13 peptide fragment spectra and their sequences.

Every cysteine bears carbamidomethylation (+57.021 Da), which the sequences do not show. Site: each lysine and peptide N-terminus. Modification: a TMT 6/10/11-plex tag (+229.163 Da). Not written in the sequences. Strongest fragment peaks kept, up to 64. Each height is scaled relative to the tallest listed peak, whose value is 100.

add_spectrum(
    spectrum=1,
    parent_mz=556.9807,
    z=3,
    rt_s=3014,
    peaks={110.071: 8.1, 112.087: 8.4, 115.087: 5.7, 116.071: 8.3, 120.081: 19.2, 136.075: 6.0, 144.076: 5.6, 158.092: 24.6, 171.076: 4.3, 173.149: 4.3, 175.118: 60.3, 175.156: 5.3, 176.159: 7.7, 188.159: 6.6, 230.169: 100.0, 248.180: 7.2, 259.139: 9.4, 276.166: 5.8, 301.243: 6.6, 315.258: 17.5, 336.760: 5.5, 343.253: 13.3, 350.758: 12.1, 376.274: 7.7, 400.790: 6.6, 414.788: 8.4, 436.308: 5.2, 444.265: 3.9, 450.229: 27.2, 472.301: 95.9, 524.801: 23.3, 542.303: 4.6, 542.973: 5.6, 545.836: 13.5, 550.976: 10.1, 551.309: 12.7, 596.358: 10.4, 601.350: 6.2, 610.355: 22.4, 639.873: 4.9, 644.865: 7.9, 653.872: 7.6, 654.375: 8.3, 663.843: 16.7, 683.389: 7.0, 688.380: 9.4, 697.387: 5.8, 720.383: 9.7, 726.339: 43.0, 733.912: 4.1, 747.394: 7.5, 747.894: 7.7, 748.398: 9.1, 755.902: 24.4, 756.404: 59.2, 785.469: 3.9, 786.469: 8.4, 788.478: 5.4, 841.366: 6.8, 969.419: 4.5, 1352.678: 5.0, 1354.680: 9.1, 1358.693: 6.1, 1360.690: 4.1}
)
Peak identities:
y1	175.118
y2	276.166
y4	450.229
y6	726.339
y7	841.366
y8	969.419
y9++	663.843
b1	343.253
b2++	350.758
b3++	414.788
b4++	472.301
b5++	545.836
b6++	610.355
b7++	653.872
b8++	697.387
y1-NH3	158.092
y2-NH3	259.139
b6-H2O++	601.350
b7-H2O++	644.865
b8-H2O++	688.380
a1	315.258
precursor-H2O+++	550.976
precursor-NH3+++	551.309
imm. R-NH3	112.087
imm. F	120.081
cleaved tag	230.169
b7++ isotope	654.375
Assignment: IKQDFESSTR (firm)
Elemental formula: C67[13C]8H123N17[15N]2O23; Precursor mass error: -2.7 ppm; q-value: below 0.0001

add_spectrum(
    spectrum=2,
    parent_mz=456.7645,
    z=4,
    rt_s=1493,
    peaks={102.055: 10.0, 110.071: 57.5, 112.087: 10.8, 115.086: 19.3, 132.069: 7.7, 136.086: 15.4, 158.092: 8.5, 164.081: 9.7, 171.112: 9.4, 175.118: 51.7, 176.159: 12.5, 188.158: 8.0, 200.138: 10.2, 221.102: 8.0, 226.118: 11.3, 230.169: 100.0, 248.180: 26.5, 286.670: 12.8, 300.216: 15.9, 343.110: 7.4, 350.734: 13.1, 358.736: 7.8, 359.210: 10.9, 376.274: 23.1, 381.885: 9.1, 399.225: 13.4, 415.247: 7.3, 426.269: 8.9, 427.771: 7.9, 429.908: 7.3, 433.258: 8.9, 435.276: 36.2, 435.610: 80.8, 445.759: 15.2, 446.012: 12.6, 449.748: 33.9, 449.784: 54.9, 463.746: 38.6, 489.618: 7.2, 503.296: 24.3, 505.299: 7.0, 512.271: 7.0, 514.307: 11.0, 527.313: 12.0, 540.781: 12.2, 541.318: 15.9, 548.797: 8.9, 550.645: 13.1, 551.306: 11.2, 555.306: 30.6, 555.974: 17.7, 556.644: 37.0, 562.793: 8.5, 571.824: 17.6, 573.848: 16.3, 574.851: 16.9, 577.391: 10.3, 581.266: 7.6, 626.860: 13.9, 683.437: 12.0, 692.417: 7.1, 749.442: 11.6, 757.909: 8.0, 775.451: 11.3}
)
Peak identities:
y1	175.118
y4++	350.734
y6++	449.784
y7++	514.307
y9++	626.860
b1	359.210
b3++	286.670
b5++	399.225
b6++	463.746
b7++	512.271
b8++	562.793
b11+++	550.645
y1-NH3	158.092
y4-NH3	683.437
y7-H2O++	505.299
b3-NH3	555.306
imm. E	102.055
imm. R-NH3	112.087
cleaved tag	230.169
Assignment: EGRPQEPTPAKR (firm)
Elemental formula: C73[13C]8H136N22[15N]2O23; Precursor mass error: -7.1 ppm; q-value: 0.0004

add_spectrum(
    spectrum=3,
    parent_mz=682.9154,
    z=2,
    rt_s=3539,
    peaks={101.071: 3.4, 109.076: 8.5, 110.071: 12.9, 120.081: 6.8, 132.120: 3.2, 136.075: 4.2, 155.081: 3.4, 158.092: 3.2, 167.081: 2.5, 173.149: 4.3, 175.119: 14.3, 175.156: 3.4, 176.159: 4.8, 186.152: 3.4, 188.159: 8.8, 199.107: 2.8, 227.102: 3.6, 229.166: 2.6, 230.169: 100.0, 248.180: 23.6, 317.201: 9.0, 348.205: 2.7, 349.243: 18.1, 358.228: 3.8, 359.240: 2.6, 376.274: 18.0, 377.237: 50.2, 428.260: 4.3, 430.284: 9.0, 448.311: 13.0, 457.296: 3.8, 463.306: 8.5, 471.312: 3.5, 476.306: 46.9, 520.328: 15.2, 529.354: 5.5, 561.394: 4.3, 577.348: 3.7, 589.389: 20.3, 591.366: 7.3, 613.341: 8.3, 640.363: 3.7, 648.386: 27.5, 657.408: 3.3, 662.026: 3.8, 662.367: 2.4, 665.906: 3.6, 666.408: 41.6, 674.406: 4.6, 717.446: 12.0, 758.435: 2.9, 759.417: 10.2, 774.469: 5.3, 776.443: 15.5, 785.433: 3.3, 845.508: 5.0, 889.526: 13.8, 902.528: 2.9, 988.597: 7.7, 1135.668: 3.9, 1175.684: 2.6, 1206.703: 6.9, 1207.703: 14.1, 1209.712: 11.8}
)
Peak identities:
y1	376.274
y2	463.306
y3	520.328
y4	591.366
y5	648.386
y6	776.443
y7	889.526
y8	988.597
b1	377.237
b2	476.306
b3	589.389
b4	717.446
b5	774.469
b6	845.508
b7	902.528
y6-H2O	758.435
y6-NH3	759.417
a1	349.243
a2	448.311
a3	561.394
precursor-NH3++	674.406
imm. Q	101.071
imm. F	120.081
cleaved tag	230.169
Assignment: FVIQGAGSK (firm)
Elemental formula: C57[13C]8H107N13[15N]2O16; Precursor mass error: -4.9 ppm; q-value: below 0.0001

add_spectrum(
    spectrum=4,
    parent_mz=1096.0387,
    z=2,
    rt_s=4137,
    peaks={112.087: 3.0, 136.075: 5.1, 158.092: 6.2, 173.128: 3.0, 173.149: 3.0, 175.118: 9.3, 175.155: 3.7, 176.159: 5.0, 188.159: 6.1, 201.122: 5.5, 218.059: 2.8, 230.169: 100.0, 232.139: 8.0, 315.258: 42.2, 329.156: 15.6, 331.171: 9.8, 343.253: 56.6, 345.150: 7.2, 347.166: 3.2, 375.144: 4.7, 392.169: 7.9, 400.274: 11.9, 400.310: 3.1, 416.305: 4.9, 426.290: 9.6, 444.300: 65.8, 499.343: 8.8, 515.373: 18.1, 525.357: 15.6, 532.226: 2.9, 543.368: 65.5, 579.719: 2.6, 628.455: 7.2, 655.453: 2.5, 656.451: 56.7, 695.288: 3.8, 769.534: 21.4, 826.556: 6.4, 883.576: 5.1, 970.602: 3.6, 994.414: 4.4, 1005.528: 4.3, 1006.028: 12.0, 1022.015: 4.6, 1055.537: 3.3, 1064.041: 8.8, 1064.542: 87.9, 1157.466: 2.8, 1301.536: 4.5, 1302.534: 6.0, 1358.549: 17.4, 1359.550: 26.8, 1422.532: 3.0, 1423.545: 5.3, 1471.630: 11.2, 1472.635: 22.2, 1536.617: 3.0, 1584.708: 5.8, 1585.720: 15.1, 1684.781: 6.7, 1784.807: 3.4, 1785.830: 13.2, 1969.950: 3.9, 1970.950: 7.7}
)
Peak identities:
y1	175.118
y2	232.139
y3	392.169
b1	343.253
b2	444.300
b3	543.368
b4	656.451
b5	769.534
b6	826.556
b7	883.576
b8	970.602
y1-NH3	158.092
y3-NH3	375.144
y5-CH4SO	532.226
y6-CH4SO	695.288
y10-CH4SO	994.414
y11-CH4SO	1157.466
y14-CH4SO	1358.549
y15-CH4SO	1471.630
y16-CH4SO	1584.708
b2-H2O	426.290
b3-H2O	525.357
a1	315.258
a2	416.305
a3	515.373
a4	628.455
precursor-CH4SO++	1064.041
int. TV-CO	173.128
int. TV	201.122
int. CG	218.059
imm. R-NH3	112.087
imm. Y	136.075
cleaved tag	230.169
y14-CH4SO isotope	1359.550
Assignment: ITVIIGGSYGAGNYGM[Oxidation]CGR (firm)
Elemental formula: C91[13C]4H152N25[15N]O29S2; Precursor mass error: -6.2 ppm; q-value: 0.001

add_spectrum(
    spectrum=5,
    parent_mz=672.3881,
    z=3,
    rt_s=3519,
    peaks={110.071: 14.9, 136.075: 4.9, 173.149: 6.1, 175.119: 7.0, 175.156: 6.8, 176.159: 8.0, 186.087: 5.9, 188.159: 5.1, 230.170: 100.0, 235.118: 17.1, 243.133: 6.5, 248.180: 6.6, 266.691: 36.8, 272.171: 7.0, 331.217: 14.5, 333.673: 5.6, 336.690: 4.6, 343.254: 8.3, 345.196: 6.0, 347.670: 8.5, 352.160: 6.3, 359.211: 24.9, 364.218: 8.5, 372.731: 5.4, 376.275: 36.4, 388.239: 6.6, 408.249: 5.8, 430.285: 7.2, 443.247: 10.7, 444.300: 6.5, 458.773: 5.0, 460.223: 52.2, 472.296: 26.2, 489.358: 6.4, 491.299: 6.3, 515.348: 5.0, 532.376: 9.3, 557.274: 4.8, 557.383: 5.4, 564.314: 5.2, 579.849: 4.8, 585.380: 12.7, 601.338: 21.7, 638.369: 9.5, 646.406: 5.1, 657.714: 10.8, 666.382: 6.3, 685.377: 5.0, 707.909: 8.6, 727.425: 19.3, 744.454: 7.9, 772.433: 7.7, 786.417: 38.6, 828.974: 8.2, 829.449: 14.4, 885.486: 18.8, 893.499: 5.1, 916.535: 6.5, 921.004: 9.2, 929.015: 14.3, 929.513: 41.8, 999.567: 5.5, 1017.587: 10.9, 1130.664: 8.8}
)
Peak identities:
y1	376.275
y2	532.376
y2++	266.691
y4	744.454
y4++	372.731
y5++	408.249
y6	916.535
y6++	458.773
y7	1017.587
y8	1130.664
y11++	707.909
y12++	772.433
y13++	828.974
b1	359.211
b2	472.296
b3	601.338
b5	786.417
b6	885.486
y2-NH3	515.348
y4-NH3	727.425
y4-NH3++	364.218
y7-H2O	999.567
a1	331.217
a2	444.300
precursor-H2O+++	666.382
int. AN	186.087
int. LE	243.133
cleaved tag	230.170
Assignment: ELEANVLTTAPDRK (firm)
Elemental formula: C82[13C]8H153N21[15N]2O28; Precursor mass error: -2.0 ppm; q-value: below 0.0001

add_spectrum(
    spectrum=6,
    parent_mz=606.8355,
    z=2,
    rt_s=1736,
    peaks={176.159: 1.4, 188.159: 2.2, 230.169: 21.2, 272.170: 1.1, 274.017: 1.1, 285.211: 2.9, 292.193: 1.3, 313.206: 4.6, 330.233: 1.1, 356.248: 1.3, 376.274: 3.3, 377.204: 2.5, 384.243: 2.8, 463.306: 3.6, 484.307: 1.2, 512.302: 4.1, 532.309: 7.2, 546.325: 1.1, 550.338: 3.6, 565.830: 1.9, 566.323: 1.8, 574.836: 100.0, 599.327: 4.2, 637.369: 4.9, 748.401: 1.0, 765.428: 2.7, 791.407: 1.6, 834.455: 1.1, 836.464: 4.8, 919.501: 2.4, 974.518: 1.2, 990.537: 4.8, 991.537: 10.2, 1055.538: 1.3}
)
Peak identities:
y1	376.274
y2	463.306
y3	550.338
y4	637.369
y5	765.428
y6	836.464
b1	377.204
y5-NH3	748.401
b2-CH4SO	384.243
b3-CH4SO	512.302
precursor-CH4SO++	574.836
cleaved tag	230.169
Assignment: M[Oxidation]AQSSSK (good)
Elemental formula: C44[13C]8H91N11[15N]2O17S; Precursor mass error: -1.7 ppm; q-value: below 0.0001

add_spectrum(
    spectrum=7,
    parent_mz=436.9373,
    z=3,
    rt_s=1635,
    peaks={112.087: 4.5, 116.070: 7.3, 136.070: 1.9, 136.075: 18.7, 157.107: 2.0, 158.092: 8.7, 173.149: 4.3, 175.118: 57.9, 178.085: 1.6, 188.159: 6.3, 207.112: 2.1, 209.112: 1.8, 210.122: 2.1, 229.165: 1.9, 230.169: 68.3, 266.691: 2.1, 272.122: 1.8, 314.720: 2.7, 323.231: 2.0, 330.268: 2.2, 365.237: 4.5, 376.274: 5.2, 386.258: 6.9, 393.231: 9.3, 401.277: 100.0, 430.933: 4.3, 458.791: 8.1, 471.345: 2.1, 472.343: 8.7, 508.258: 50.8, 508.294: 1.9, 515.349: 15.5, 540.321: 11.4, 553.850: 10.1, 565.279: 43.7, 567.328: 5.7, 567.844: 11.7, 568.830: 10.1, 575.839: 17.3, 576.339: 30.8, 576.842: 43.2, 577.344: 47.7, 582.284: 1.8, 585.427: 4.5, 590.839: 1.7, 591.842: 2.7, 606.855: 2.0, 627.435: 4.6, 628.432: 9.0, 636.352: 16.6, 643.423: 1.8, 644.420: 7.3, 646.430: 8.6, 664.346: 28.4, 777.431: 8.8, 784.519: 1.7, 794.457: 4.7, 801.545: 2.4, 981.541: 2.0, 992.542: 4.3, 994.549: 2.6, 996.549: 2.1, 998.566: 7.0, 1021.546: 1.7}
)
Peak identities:
y1	175.118
y2++	266.691
y3++	323.231
y5	801.545
y5++	401.277
y6++	458.791
b1	393.231
b2	508.258
b3	565.279
b4	664.346
b5	777.431
b6++	567.844
y1-H2O	157.107
y1-NH3	158.092
y2-NH3	515.349
y3-NH3	628.432
y3-NH3++	314.720
y5-NH3	784.519
a1	365.237
a4	636.352
precursor-H2O+++	430.933
int. DGV	272.122
int. IK	471.345
int. GVIK	627.435
imm. R-NH3	112.087
imm. Y	136.075
cleaved tag	230.169
Assignment: YDGVIKR (firm)
Elemental formula: C54[13C]8H103N13[15N]2O15; Precursor mass error: -5.1 ppm; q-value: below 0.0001

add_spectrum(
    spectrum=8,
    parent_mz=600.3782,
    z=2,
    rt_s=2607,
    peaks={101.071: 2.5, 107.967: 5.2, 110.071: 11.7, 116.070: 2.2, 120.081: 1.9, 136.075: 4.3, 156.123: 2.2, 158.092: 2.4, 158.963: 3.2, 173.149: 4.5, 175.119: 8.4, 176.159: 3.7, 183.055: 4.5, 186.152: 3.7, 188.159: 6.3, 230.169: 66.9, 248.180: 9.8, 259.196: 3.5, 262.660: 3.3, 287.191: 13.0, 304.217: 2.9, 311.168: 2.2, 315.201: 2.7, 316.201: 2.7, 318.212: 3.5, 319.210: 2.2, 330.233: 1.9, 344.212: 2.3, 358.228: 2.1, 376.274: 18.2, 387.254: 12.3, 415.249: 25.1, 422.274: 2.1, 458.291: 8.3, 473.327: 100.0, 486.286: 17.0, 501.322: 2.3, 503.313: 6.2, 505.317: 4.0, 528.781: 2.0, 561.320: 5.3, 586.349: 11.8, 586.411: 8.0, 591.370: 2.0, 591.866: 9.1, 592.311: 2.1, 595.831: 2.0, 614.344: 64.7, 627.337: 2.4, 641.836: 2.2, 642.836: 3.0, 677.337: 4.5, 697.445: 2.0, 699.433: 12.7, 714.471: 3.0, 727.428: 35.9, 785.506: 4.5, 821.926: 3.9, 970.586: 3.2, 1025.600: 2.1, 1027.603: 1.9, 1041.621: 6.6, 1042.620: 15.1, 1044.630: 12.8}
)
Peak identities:
y1	376.274
y2	473.327
y3	586.411
y4	714.471
y5	785.506
b1	287.191
b2	415.249
b3	486.286
b4	614.344
b5	727.428
y4-NH3	697.445
a1	259.196
a2	387.254
a3	458.291
a4	586.349
a5	699.433
precursor-H2O++	591.370
precursor-NH3++	591.866
imm. Q	101.071
cleaved tag	230.169
Assignment: GQAQIPK (firm)
Elemental formula: C48[13C]8H96N12[15N]2O14; Precursor mass error: -1.8 ppm; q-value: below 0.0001

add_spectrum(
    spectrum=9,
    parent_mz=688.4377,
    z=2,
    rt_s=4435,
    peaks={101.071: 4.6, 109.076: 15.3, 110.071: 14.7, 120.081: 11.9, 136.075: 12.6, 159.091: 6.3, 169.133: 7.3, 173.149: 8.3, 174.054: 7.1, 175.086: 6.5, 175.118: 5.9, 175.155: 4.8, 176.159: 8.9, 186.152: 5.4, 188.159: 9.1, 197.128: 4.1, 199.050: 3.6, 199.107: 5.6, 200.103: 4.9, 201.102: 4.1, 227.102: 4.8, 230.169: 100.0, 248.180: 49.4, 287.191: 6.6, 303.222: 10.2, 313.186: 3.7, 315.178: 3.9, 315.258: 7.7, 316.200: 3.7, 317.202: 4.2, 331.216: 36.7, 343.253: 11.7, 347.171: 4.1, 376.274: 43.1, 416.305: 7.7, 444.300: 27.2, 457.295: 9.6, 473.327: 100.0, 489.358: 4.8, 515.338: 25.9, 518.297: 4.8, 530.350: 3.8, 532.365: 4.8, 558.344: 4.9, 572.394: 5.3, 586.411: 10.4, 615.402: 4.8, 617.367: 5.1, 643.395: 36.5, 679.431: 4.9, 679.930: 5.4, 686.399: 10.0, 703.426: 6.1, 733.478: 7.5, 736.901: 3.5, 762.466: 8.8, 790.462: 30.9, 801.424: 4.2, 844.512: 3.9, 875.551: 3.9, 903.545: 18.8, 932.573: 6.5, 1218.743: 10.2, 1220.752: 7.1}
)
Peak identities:
y1	376.274
y2	473.327
y3	586.411
y4	733.478
y6	932.573
b1	331.216
b2	444.300
b3	515.338
b4	643.395
b5	790.462
b6	903.545
y5-NH3	844.512
a1	303.222
a2	416.305
a4	615.402
a5	762.466
a6	875.551
precursor-H2O++	679.431
int. AQ	200.103
int. LAQ	313.186
int. AQF	347.171
imm. Q	101.071
imm. F	120.081
cleaved tag	230.169
precursor-H2O++ isotope	679.930
Assignment: TLAQFLPK (firm)
Elemental formula: C60[13C]8H112N12[15N]2O15; Precursor mass error: -2.3 ppm; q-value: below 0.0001

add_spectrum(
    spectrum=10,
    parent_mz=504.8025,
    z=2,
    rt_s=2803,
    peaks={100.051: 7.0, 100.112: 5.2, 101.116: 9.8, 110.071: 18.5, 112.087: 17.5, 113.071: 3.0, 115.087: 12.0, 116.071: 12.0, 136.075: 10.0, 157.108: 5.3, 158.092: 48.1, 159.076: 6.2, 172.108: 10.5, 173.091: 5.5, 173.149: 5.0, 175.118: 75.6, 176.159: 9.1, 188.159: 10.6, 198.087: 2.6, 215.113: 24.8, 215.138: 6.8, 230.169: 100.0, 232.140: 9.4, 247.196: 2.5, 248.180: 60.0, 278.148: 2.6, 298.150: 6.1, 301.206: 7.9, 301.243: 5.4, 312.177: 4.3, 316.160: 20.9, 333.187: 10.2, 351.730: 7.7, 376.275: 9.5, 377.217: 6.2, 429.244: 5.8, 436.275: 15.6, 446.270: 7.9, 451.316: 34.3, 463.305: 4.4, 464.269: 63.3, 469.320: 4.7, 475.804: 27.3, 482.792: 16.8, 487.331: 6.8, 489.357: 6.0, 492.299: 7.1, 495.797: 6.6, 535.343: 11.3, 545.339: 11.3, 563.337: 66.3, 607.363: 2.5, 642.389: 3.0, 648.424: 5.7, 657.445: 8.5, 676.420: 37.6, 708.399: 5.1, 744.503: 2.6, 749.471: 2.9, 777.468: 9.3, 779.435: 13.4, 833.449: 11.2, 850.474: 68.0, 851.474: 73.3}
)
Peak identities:
y1	175.118
y2	232.140
y3	333.187
y4	446.270
b3	563.337
b4	676.420
b5	777.468
y1-H2O	157.108
y1-NH3	158.092
y2-NH3	215.113
y3-NH3	316.160
y4-NH3	429.244
a1	301.243
a3	535.343
a4	648.424
a5	749.471
precursor-H2O++	495.797
imm. R-NH3	112.087
cleaved tag	230.169
Assignment: VSFLTGR (good)
Elemental formula: C43[13C]4H78N11[15N]O12; Precursor mass error: -6.2 ppm; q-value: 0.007

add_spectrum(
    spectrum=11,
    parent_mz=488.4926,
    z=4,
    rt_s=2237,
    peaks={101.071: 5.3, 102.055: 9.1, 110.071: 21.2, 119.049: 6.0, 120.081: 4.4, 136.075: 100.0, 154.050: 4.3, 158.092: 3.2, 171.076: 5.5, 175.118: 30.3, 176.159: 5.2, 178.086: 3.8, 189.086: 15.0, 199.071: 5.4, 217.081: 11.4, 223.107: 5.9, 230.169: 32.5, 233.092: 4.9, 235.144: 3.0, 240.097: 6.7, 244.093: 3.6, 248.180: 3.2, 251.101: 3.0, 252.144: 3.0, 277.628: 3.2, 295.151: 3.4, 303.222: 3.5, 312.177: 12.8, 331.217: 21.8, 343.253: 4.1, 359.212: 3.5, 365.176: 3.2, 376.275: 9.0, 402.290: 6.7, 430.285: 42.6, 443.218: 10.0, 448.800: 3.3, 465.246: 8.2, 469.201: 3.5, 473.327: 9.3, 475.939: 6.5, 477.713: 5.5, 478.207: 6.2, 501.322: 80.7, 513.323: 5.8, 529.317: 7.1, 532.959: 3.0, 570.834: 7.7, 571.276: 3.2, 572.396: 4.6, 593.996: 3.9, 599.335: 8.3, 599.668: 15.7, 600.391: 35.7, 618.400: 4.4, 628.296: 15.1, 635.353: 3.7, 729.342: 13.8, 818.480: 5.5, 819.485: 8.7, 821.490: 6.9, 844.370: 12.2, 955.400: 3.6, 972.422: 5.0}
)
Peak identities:
y1	175.118
y2	312.177
y3	443.218
y4	571.276
y5	628.296
y6	729.342
y6++	365.176
y7	844.370
y8	972.422
b1	331.217
b2	430.285
b3	501.322
b4	600.391
y1-NH3	158.092
y2-NH3	295.151
y4-NH3++	277.628
y8-NH3	955.400
y8-H2O++	477.713
y8-NH3++	478.207
a1	303.222
a2	402.290
a3	473.327
a4	572.396
int. SE-CO	189.086
int. SE-H2O	199.071
int. SE	217.081
int. YS-CO	223.107
int. YS-H2O	233.092
int. QD	244.093
int. YS	251.101
imm. Q	101.071
imm. E	102.055
imm. H	110.071
imm. Y	136.075
cleaved tag	230.169
Assignment: TVAVYSEQDTGQMHR (firm)
Elemental formula: C79[13C]4H132N23[15N]O28S; Precursor mass error: -2.8 ppm; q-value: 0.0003

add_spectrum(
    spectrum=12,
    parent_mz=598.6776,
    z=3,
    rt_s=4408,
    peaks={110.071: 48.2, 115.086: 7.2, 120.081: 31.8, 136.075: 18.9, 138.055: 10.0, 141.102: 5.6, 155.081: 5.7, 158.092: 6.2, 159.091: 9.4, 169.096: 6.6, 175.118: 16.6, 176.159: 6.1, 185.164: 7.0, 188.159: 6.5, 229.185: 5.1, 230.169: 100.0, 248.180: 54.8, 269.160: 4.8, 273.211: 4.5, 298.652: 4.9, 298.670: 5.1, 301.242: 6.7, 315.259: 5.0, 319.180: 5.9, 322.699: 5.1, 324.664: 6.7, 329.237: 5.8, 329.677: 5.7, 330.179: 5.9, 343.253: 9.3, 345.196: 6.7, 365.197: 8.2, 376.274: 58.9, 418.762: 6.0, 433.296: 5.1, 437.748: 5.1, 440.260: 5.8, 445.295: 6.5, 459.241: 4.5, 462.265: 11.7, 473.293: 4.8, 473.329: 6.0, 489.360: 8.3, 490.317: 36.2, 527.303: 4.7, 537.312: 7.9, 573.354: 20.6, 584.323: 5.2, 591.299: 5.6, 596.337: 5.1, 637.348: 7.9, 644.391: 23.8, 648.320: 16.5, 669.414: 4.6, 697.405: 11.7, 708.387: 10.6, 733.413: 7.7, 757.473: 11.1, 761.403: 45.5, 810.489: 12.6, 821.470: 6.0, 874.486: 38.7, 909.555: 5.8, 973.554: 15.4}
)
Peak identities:
y1	376.274
y2	490.317
y3	637.348
y3++	319.180
y4	708.387
y5	821.470
y10+++	440.260
b1	329.237
b3	591.299
b4	648.320
b5	761.403
b6	874.486
b7	973.554
y2-NH3	473.293
y3-CH4SO	573.354
y4-CH4SO	644.391
y5-CH4SO	757.473
b3-CH4SO	527.303
b4-CH4SO	584.323
b5-CH4SO	697.405
b6-CH4SO	810.489
b7-CH4SO	909.555
a1	301.242
a5	733.413
cleaved tag	230.169
Assignment: VM[Oxidation]DGLLVIAM[Oxidation]NK (firm)
Elemental formula: C73[13C]8H142N16[15N]2O22S2; Precursor mass error: -4.8 ppm; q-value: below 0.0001

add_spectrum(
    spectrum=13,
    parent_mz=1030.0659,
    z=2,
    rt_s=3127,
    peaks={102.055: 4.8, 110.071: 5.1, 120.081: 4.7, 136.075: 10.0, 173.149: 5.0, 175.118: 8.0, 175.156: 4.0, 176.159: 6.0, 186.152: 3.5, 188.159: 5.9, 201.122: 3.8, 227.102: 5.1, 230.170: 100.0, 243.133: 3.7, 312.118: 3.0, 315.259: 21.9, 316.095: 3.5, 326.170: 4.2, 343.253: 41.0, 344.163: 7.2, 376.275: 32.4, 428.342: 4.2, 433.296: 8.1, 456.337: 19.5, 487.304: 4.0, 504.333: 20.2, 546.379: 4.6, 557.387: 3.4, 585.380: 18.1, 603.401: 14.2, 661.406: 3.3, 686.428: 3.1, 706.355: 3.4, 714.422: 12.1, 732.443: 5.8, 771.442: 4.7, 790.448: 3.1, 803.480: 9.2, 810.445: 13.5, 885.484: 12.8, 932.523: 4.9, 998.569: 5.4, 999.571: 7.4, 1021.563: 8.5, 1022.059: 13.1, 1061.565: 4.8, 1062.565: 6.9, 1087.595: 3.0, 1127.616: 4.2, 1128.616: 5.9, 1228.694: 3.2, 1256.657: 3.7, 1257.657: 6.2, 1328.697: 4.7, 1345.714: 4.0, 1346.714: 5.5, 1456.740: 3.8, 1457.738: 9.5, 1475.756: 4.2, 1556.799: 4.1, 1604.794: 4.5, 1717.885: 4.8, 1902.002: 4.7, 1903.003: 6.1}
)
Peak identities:
y1	376.275
y2	504.333
y3	603.401
y4	732.443
y5	803.480
y6	932.523
y7	1061.565
y10	1345.714
b1	343.253
b2	456.337
b3	585.380
b4	714.422
b5	771.442
b6	885.484
b7	998.569
b8	1127.616
b9	1256.657
b11	1456.740
y2-NH3	487.304
y10-NH3	1328.697
y11-NH3	1457.738
a1	315.259
a2	428.342
a3	557.387
a4	686.428
precursor-NH3++	1021.563
int. LE	243.133
imm. E	102.055
cleaved tag	230.170
precursor-NH3++ isotope	1022.059
y10 isotope	1346.714
Assignment: LLEEGNIEEAEVQK (firm)
Elemental formula: C84[13C]8H153N19[15N]2O31; Precursor mass error: -3.8 ppm; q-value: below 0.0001

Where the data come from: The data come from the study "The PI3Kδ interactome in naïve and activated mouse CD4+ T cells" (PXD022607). The analysed material came from Mus musculus. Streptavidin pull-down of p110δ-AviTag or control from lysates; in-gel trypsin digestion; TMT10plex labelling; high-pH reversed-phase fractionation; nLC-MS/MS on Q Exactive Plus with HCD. Experimental condition: material: CD4+ T cell blasts; extract: streptavidin affinity purification; mixed: p110δ-AviTag vs control pull-down, unstimulated vs TCR-stimulated. Peptides were produced with trypsin as the protease. Precursors were fragmented using HCD; instrument: Q Exactive Plus.